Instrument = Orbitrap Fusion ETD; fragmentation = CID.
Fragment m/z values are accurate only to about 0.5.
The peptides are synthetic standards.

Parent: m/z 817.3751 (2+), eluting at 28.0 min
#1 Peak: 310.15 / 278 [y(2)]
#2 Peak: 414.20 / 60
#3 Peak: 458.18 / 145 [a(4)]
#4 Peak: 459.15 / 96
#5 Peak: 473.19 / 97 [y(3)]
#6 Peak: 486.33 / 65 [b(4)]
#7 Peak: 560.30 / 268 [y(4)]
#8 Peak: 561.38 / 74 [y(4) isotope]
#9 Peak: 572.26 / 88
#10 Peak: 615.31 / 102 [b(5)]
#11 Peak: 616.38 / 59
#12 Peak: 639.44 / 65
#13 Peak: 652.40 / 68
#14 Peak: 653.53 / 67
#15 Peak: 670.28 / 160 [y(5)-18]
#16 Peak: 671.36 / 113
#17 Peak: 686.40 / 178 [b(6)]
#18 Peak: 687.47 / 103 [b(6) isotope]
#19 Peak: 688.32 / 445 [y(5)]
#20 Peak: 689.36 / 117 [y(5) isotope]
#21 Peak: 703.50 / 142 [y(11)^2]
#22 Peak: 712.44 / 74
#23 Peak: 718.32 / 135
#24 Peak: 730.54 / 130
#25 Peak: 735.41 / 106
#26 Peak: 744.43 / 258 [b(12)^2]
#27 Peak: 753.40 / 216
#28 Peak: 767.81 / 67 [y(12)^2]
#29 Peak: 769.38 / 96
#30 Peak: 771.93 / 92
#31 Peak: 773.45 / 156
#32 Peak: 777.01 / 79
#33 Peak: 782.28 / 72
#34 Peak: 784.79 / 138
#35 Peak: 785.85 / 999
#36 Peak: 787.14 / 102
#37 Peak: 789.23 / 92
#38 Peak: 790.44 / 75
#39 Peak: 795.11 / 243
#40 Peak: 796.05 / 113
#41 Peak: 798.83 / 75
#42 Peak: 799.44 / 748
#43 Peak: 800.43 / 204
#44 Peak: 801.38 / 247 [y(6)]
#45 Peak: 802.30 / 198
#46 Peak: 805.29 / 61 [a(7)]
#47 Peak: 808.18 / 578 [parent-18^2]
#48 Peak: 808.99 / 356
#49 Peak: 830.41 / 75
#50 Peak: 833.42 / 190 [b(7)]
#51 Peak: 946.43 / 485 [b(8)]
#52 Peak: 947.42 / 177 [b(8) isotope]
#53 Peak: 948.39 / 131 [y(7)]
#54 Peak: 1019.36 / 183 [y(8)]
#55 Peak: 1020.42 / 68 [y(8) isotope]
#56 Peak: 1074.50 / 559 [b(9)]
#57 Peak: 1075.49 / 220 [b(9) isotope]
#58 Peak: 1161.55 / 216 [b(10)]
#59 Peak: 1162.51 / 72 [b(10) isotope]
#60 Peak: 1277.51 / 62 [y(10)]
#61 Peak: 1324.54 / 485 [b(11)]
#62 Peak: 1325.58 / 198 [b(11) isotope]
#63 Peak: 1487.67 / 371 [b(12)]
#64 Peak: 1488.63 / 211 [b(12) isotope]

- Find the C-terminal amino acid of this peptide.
  Q = glutamine.

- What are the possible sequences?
  * VEKEEAM[+15.9949]IQSYYQ [0.99]

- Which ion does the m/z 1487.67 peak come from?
  m/z 1487.67, ion b(12), the first 12 residues (VEKEEAMIQSYY), charge 1+.

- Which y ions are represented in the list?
  y2, y3, y4, y5, y6, y7, y8, y10, y11 and y12.

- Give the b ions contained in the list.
  b4, b5, b6, b7, b8, b9, b10, b11 and b12.